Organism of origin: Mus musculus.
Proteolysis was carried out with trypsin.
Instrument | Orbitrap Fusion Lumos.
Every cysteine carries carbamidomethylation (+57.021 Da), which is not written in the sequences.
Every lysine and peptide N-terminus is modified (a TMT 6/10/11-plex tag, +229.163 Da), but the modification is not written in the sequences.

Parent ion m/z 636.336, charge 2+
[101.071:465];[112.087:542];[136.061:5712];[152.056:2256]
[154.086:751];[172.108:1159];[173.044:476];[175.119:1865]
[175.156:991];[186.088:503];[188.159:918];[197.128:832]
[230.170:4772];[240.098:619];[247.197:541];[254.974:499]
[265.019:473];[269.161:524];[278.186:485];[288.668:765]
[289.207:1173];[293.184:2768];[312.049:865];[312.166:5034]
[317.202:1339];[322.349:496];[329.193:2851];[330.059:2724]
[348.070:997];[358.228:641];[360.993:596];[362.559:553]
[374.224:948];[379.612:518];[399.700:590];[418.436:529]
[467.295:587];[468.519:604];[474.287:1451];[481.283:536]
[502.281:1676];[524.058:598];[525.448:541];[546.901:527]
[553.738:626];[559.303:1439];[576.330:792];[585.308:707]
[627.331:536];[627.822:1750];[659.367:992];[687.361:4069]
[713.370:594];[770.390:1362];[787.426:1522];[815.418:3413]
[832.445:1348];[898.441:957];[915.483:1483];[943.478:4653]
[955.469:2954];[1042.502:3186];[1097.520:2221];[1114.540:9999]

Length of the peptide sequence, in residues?
A total of 10 residues.

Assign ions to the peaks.
Q immonium 101.071; R-17 immonium 112.087; y1 175.119; tag ion 230.170; a1 289.207; y3-17 312.166; b1 317.202; y3 329.193; b2 374.224; a3 474.287; b3 502.281; b4 559.303; y5 585.308; precursor-18^2 627.331; precursor-17^2 627.822; a5 659.367; b5 687.361; y6 713.370; y7 770.390; a6 787.426; b6 815.418; y8 898.441; a7 915.483; b7 943.478; y9 955.469

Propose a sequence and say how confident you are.
SGQGQQQPGR (firm, 99%)

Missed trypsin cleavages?
Missed sites: 0.

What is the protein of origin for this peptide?
Collagen alpha-1(VI) chain (Col6a1, Q04857), residues 876 to 885.

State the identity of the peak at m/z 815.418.
The ion b6 accounts for m/z 815.418: the first 6 residues (SGQGQQ), charge 1+.